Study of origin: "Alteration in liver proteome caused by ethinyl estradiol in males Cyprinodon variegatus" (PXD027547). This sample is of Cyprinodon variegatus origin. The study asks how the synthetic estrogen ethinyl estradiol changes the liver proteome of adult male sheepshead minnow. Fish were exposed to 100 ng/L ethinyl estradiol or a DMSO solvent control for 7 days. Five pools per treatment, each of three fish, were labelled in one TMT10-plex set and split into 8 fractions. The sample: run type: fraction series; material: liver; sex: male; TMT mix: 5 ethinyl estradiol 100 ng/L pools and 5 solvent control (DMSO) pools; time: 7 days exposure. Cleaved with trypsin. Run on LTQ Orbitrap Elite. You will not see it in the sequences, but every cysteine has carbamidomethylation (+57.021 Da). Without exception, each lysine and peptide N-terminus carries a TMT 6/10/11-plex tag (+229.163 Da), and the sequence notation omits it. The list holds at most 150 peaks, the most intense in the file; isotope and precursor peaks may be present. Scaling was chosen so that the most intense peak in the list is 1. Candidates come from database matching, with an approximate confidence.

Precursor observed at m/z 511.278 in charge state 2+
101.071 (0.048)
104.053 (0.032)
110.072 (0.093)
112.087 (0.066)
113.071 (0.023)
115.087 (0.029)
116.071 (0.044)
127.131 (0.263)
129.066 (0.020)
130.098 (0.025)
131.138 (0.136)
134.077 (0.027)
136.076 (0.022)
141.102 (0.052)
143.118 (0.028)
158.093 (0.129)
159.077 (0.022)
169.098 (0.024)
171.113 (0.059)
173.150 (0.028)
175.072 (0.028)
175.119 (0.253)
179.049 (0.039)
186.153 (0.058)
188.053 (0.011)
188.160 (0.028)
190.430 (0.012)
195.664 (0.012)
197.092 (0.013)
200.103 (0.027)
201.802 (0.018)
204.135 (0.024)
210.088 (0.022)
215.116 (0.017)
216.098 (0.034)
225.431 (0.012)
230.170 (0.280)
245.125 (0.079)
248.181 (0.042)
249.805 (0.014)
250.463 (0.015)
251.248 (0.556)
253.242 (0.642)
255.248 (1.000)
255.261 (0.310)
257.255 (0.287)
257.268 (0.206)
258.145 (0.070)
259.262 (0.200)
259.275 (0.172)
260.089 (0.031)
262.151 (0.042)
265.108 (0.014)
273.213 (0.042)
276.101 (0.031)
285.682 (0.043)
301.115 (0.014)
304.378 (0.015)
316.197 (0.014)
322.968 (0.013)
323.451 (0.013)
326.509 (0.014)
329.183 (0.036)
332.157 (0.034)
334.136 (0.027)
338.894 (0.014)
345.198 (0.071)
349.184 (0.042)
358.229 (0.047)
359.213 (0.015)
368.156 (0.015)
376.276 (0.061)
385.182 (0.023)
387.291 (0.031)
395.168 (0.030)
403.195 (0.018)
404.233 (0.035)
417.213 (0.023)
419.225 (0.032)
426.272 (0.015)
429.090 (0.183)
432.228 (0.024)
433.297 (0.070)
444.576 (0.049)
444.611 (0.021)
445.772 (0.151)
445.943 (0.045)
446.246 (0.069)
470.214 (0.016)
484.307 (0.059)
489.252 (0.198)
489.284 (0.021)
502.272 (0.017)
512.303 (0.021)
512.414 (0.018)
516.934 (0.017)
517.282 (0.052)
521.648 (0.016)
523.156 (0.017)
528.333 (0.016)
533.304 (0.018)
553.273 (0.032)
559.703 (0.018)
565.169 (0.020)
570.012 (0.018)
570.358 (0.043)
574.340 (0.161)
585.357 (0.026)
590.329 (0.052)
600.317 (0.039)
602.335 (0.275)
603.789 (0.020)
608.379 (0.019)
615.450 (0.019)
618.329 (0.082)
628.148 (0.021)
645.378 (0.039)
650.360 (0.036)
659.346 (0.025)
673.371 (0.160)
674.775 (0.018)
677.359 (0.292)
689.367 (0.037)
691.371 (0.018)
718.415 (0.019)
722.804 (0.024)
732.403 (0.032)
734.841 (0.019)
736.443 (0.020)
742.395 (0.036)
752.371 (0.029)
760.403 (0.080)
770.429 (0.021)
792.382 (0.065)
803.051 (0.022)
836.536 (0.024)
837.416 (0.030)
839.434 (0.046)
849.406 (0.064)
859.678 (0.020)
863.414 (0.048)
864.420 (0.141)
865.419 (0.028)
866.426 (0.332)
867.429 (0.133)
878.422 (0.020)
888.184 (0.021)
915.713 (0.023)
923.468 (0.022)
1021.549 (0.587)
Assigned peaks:
- 175.12: y1 +R
- 262.15: y2 +S
- 349.18: y3 +S
- 533.30: y5 +LA
- 590.33: y6 +G
- 677.36: y7 +S
- 345.20: b1 +D
- 432.23: b2 +S
- 489.25: b3 +G
- 602.34: b4 +L
- 673.37: b5 +A
- 760.40: b6 +S
- 158.09: y1-NH3
- 245.13: y2-NH3
- 332.16: y3-NH3
- 403.20: y4-NH3
- 659.35: y7-H2O
- 742.40: b6-H2O
- 404.23: a2
- 574.34: a4
- 645.38: a5
- 502.27: parent-H2O++
- 1021.55: parent
- 112.09: Imm-R-NH3
- 230.17: cleaved tag
- 127.13: reporter ion
- 131.14: reporter ion
Candidate sequences:
1) DSGLASSR 99%
Matched intensity: 31%
Measured neutral mass: 1020.541 Da
Order taken from the database: none